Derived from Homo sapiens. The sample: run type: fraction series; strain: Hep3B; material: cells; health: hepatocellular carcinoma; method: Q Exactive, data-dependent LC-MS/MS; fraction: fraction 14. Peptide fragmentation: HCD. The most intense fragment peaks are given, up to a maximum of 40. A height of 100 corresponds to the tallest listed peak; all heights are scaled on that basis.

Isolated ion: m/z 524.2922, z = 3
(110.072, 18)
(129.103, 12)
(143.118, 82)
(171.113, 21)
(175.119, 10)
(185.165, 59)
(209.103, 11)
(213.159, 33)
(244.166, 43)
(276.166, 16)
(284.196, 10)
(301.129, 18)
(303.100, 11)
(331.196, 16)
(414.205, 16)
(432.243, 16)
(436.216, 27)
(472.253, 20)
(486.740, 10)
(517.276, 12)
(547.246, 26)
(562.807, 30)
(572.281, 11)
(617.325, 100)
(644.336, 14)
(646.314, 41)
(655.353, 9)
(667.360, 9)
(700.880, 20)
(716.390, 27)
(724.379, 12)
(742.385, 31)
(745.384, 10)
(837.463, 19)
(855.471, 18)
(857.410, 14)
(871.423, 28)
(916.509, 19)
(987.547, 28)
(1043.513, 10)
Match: GLIYHASLVGQTSPK
How sure: secure
Chemical formula: C71H115N19O21 | Matched intensity: 71% | Source protein: Nucleolar protein 58 (NOP58, Q9Y2X3) | Location: 339-353 | Taxon: Homo sapiens | Stretches of unproven order: G1-L2, G10-Q11, P14-K15
Peaks accounted for:
ion	m/z
imm(H)	110.072
y1-H2O	129.103
a2	143.118
b2	171.113
int(LV-CO)	185.165
int(HA)	209.103
int(LV)	213.159
y2	244.166
b3	284.196
int(YH)	301.129
y3	331.196
y4	432.243
y11(2+)	562.807
y6	617.325
y12(2+)	644.336
b6	655.353
y13(2+)	700.880
y7	716.390
b7-H2O	724.379
b7	742.385
b8-H2O	837.463
b8	855.471
y9	916.509
y10	987.547